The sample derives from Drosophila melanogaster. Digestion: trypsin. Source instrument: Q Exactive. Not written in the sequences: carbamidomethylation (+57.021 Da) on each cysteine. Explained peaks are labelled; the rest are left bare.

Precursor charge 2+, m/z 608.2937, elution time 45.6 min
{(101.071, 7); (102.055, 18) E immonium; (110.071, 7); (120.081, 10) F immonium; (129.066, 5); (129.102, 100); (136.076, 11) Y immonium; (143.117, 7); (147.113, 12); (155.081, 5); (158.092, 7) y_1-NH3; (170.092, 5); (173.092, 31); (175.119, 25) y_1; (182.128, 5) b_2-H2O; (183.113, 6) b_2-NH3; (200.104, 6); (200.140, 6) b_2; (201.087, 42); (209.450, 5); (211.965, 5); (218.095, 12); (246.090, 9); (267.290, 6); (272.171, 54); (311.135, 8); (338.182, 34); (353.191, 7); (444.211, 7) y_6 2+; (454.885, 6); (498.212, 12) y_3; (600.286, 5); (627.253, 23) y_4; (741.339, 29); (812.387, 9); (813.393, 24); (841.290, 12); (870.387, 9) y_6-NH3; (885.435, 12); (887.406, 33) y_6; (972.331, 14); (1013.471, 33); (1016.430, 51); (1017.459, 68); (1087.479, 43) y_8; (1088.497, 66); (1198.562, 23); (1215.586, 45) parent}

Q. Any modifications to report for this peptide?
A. No.

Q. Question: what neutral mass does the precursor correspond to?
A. M = (m/z − 1.00728) × 2 = 1214.573 Da.

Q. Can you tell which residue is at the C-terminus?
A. Arginine (R).

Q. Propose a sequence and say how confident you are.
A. KAEFIEYCR (99%)

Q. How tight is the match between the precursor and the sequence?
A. The expected m/z is 608.2950, making the error -2.1 ppm.

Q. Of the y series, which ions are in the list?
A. y1, y3, y4, y6 and y8.

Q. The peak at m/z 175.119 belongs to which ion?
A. You are looking at y_1 at m/z 175.119, which corresponds to the last residue (R), charge 1+.